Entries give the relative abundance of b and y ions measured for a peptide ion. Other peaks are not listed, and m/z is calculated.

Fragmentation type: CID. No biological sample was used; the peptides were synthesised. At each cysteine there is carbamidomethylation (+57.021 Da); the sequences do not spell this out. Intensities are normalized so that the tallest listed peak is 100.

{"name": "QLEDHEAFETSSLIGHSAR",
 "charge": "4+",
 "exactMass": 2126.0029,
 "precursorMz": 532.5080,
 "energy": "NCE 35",
 "peak_mz": [157.421,167.098,175.119,176.428,214.122,235.627,242.150,246.156,264.138,312.143,320.680,333.188,343.521,371.193,377.222,386.535,412.183,420.738,435.558,459.237,464.254,470.247,485.717,486.219,502.251,514.778,527.268,547.938,550.238,579.299,586.280,627.959,629.294,640.353,651.638,652.833,666.989,688.352,744.336,752.873,753.437,821.403,823.358,829.389,840.469,927.501,970.427,1028.548,1099.469,1157.591],
 "rel_int": [2,1,4,1,3,6,7,6,12,3,16,11,12,4,10,9,3,28,26,11,44,18,9,27,9,97,64,19,9,100,30,10,50,21,6,94,19,54,4,23,23,4,2,1,4,1,1,1,1,2],
 "assignment": ["y4+++","y3++","y1","y5+++","y6+++","y4++","b2","y2","y5++","b5++","y6++","y3","y10+++","b3","y7++","y11+++","b7++","y8++","y12+++","y13+++","y9++","y4","b8++","b4","y14+++","y10++","y5","y15+++","b9++","y11++","y16+++","b17+++","y17+++","y6","b18+++","y12++","y18+++","y13++","b13++","y14++","y7","y15++","b7","b15++","y8","y9","b8","y10","b9","y11"]}

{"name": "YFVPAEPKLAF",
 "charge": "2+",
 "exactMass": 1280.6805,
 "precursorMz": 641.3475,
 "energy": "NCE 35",
 "peak_mz": [237.123,311.139,350.207,388.221,410.207,436.747,466.747,478.302,486.282,507.260,523.289,558.808,559.816,575.355,578.297,704.398,707.340,775.435,804.393,872.488,932.488,971.556,1045.572,1116.609,1118.625],
 "rel_int": [1,46,1,1,26,17,1,1,19,1,1,5,1,7,1,1,7,2,1,100,1,7,1,3,1],
 "assignment": ["y2","b2","y3","y7++","b3","y8++","b8++","y4","y9++","b4","b9++","b10++","y10++","y5","b5","y6","b6","y7","b7","y8","b8","y9","b9","b10","y10"]}

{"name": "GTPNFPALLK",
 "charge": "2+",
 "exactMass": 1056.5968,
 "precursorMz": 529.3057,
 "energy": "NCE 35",
 "peak_mz": [147.113,159.076,256.129,260.197,271.189,370.172,373.281,444.318,450.271,517.241,541.371,614.293,685.330,688.439,798.414,802.482,899.535,911.499,1000.583],
 "rel_int": [1,1,1,1,1,1,1,1,100,1,2,1,1,1,1,1,3,1,1],
 "assignment": ["y1","b2","b3","y2","y5++","b4","y3","y4","y8++","b5","y5","b6","b7","y6","b8","y7","y8","b9","y9"]}

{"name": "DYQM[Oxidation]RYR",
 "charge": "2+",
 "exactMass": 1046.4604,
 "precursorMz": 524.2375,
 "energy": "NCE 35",
 "peak_mz": [175.119,279.098,321.163,338.182,385.192,407.156,437.182,466.724,554.192,641.319,710.293,769.377,873.356],
 "rel_int": [1,1,1,2,1,1,1,100,1,1,2,1,4],
 "assignment": ["y1","b2","y4++","y2","y5++","b3","b6++","y6++","b4","y4","b5","y5","b6"]}

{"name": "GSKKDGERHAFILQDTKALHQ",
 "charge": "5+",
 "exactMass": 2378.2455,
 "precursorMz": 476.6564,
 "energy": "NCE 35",
 "peak_mz": [137.081,142.571,145.061,147.076,199.113,199.455,201.129,233.138,234.785,258.642,271.480,273.156,284.135,286.819,287.153,298.679,314.166,332.505,349.203,351.674,351.861,356.184,397.219,401.251,429.725,438.579,442.902,462.258,468.257,480.597,498.254,507.944,516.278,523.283,527.288,533.773,559.978,561.625,573.299,583.830,595.308,596.352,602.992,607.307,621.999,657.364,660.341,661.685,663.849,692.883,697.399,699.380,702.342,703.040,720.391,761.412,784.421,812.426,839.463,841.934,858.443,892.458,903.984,940.485,956.505,990.008,995.502,1053.569,1066.539,1213.607,1326.691],
 "rel_int": [1,1,1,7,2,2,1,1,1,2,1,1,7,1,1,5,1,2,100,2,2,4,4,1,2,2,11,13,19,7,16,3,8,18,19,13,41,68,3,21,6,4,1,21,7,4,2,6,50,9,4,12,2,2,34,1,5,2,1,4,1,1,1,1,1,1,1,1,1,1,1],
 "assignment": ["b3++","y2++","b2","y1","y3++","y5+++","b4++","y6+++","b7+++","b5++","y7+++","b3","y2","b8+++","b6++","y5++","y8+++","b9+++","y6++","b7++","y9+++","b10+++","y3","b4","b8++","y11+++","b12+++","y12+++","y4","b13+++","b9++","y13+++","b5","b14+++","y9++","b10++","y14+++","b15+++","b6","y10++","b16+++","y5","y15+++","b11++","y16+++","y11++","y17+++","b18+++","b12++","y12++","y6","b19+++","b7","y18+++","b13++","y13++","b14++","y7","y14++","b15++","b8","b16++","y15++","y8","b17++","y17++","b9","y9","b10","b11","b12"]}

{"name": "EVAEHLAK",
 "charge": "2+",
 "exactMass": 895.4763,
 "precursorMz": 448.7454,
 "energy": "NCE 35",
 "peak_mz": [147.113,218.150,229.118,299.171,300.155,331.234,334.690,384.224,429.198,468.293,566.257,597.336,668.373,679.341,750.378,767.441],
 "rel_int": [5,9,17,1,2,7,27,13,3,25,3,16,100,6,13,1],
 "assignment": ["y1","y2","b2","y5++","b3","y3","y6++","y7++","b4","y4","b5","y5","y6","b6","b7","y7"]}

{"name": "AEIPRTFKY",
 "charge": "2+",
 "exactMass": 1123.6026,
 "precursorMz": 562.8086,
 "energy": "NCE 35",
 "peak_mz": [182.081,201.087,284.166,310.176,314.171,406.227,408.224,411.224,457.245,462.769,472.272,527.290,558.292,567.325,668.373,714.393,811.446,815.441,924.530,943.536,1053.573],
 "rel_int": [5,28,1,7,10,22,1,1,2,58,11,4,1,1,3,3,100,24,14,13,1],
 "assignment": ["y1","b2","b5++","y2","b3","y6++","b7++","b4","y3","y7++","b8++","y8++","y4","b5","b6","y5","y6","b7","y7","b8","y8"]}